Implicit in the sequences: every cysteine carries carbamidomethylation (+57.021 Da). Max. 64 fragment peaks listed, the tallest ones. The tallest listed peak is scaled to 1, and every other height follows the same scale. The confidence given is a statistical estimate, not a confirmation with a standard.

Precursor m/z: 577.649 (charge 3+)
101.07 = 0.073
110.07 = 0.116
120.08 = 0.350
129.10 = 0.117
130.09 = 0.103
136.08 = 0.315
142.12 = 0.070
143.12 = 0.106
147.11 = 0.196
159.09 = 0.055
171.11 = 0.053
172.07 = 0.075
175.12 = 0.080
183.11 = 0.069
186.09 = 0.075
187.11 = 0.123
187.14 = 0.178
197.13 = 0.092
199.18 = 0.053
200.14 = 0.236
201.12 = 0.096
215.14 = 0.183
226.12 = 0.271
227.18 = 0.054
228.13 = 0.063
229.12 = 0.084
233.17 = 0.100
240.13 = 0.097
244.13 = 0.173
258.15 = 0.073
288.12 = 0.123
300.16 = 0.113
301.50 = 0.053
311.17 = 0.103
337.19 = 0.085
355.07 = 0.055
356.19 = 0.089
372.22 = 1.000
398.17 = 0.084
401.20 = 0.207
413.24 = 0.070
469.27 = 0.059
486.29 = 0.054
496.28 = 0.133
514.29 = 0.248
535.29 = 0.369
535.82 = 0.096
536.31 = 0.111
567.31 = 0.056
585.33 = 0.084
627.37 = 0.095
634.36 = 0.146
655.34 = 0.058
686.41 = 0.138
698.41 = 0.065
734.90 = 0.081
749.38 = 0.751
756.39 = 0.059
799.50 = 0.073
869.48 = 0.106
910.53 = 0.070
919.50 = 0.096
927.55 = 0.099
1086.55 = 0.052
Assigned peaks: 101.07 Q immonium; 129.10 y_1-H2O; 130.09 y_1-NH3; 136.08 Y immonium; 143.12 int(GI-CO); 147.11 y_1; 171.11 int(GI); 172.07 int(NG); 186.09 int(AN); 187.14 a_2; 197.13 b_2-H2O; 199.18 int(LL-CO); 201.12 int(DL-CO); 215.14 b_2; 226.12 int(PQ); 227.18 int(LL); 229.12 int(DL); 258.15 y_2-NH3; 288.12 int(TAD); 300.16 int(ADL); 356.19 int(LANG); 372.22 y_3; 401.20 b_4; 413.24 int(ADLL); 486.29 a_5; 496.28 b_5-H2O; 514.29 b_5; 535.29 y_4; 627.37 b_6; 634.36 y_5; 698.41 b_7; 749.38 y_6; 869.48 b_9; 1086.55 y_10-H2O
Assignment: ITADLLANGIDVYPQK
Confidence: 99%
PTMs: none | Theoretical neutral mass: 1729.9251 Da | Observed mass: 1729.925 Da

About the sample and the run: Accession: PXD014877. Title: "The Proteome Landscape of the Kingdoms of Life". The sample: organism: Gallus gallus; fraction: high-pH fraction 7. The protease used was trypsin. Fragment spectra were generated by HCD and measured on Q Exactive.